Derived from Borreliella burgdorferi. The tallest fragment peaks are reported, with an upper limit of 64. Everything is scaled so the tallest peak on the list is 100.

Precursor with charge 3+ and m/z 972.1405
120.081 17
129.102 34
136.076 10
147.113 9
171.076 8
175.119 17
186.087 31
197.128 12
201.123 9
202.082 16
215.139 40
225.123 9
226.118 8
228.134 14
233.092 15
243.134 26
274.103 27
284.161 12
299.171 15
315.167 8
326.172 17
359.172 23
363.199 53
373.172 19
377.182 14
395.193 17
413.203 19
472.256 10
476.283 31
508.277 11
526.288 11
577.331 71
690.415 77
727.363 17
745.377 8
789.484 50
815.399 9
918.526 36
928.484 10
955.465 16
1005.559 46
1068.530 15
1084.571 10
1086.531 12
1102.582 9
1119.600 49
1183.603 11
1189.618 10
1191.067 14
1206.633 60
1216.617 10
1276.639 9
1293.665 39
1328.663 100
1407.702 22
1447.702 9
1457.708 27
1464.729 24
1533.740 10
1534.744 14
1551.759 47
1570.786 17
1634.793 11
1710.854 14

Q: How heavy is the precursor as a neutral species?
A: Result 2913.400 Da; calc: (m/z − 1.00728) × 3.

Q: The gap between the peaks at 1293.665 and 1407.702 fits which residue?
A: Delta = 114.037; match: asparagine (N) (residue mass 114.043).

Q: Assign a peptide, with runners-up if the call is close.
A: ELTSLNSPFNLM[+15.9949]SGNSSNSEVLTLSTR
Est. probability: 0.99

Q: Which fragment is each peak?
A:
- 175.119: y1
- 363.199: y3
- 476.283: y4
- 577.331: y5
- 690.415: y6
- 789.484: y7
- 918.526: y8
- 1005.559: y9
- 1119.600: y10
- 1206.633: y11
- 1293.665: y12
- 1407.702: y13
- 1464.729: y14
- 1551.759: y15
- 243.134: b2
- 745.377: b7
- 1216.617: b11
- 1102.582: y10-NH3
- 1276.639: y12-NH3
- 1447.702: y14-NH3
- 1533.740: y15-H2O
- 1534.744: y15-NH3
- 1634.793: y16-CH4SO
- 225.123: b2-H2O
- 326.172: b3-H2O
- 413.203: b4-H2O
- 526.288: b5-H2O
- 727.363: b7-H2O
- 215.139: a2
- 1457.708: prec++
- 201.123: int. SL
- 202.082: int. NS
- 228.134: int. LN
- 315.167: int. SLN
- 359.172: int. PFN
- 472.256: int. PFNL
- 120.081: imm(F)

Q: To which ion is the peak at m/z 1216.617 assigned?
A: The peak at m/z 1216.617 is the ion b11, which here means the first 11 residues (ELTSLNSPFNL), charge 1+.

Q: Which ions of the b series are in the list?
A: b2, b7 and b11.